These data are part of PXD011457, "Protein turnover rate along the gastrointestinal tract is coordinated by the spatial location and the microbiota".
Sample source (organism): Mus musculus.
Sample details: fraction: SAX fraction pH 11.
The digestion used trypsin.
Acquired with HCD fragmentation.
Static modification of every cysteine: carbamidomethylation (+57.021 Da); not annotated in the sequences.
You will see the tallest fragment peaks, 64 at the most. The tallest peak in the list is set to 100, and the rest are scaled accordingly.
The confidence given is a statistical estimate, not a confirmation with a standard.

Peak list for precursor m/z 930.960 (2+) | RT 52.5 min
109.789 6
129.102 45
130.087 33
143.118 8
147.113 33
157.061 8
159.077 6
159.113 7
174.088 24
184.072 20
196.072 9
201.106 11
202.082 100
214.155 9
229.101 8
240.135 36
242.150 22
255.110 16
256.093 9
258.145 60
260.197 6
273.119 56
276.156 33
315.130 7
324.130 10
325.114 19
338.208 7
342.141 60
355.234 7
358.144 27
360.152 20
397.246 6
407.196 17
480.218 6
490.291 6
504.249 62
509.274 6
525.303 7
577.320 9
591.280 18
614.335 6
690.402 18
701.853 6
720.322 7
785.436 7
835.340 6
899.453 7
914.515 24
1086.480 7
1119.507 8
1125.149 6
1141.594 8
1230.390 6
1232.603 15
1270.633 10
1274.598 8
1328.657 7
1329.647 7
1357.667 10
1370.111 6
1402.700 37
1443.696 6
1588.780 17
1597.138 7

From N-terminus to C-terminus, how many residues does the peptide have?
Peptide length = 17 residues.

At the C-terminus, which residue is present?
Lysine (K).

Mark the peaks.
y1: 147.113
y2: 276.156
y3: 407.196
y4: 504.249
y5: 591.280
y6: 720.322
y9: 1119.507
y10: 1232.603
y12: 1402.700
y12++: 701.853
b2: 202.082
b3: 273.119
b4: 360.152
b11: 1141.594
b12: 1270.633
b13: 1357.667
y1-H2O: 129.102
y1-NH3: 130.087
y2-H2O: 258.145
y11-NH3: 1328.657
b2-H2O: 184.072
b3-H2O: 255.110
b3-NH3: 256.093
b4-H2O: 342.141
a2: 174.088
internal SA: 159.077
internal PM-CO: 201.106
internal IQ-CO: 214.155
internal PM: 229.101
internal IQ: 242.150
internal IIQ: 355.234
internal PME: 358.144

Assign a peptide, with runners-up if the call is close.
NSASVGIIQRDESPMEK
Conf.: firm